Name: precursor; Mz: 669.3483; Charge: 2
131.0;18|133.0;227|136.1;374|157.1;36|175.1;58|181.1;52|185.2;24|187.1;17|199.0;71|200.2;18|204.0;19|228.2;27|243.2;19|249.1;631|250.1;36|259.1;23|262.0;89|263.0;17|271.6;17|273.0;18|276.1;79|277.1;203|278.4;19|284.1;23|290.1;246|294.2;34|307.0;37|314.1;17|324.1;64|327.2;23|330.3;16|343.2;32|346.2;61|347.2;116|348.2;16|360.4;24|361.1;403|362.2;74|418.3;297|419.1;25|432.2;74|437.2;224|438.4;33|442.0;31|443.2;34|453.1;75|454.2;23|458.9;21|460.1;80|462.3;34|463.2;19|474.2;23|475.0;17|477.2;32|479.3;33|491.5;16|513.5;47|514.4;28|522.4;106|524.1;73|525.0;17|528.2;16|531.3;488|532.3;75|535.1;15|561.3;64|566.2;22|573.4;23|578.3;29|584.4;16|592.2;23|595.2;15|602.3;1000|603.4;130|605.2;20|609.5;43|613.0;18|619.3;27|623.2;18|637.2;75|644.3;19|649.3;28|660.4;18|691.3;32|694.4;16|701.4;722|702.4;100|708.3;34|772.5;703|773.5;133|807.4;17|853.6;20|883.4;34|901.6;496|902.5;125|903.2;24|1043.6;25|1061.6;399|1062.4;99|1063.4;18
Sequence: LYC[Carbamidomethyl]EAVAIAATR (firm, 99%)
PTMs: carbamidomethylation on C3
Molecular formula: C58H96N16O18S
Precursor mass error: +0.8 ppm
Backbone bonds with an ion: 10 of 11
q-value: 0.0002
Protein: Small ribosomal subunit protein uS2 (rpsB, A0A7Y7UQT3)
Order taken from the database: L1-Y2
Assignments: 136.1 imm Y, 157.1 y1-H2O, 175.1 y1, 249.1 a2, 276.1 y2, 277.1 b2, 347.2 y3, 418.3 y4, 437.2 b3, 438.4 b3 isotope, 522.4 y10-H2O^2, 531.3 y5, 532.3 y5 isotope, 566.2 b4, 602.3 y6, 603.4 y6 isotope, 619.3 b5-H2O, 637.2 b5, 701.4 y7, 702.4 y7 isotope, 772.5 y8, 773.5 y8 isotope, 807.4 b7, 883.4 y9-H2O, 901.6 y9, 1061.6 y10, 1062.4 y10 isotope

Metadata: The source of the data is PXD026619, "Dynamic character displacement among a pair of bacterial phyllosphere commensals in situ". Species listed for the study: Rhizobium sp. Leaf68 and Sphingomonas sp. Leaf257. For digestion, trypsin was used. Mass spectrometer Orbitrap Fusion, fragmentation HCD. Low-resolution MS/MS; allow 0.5 m/z on fragment masses.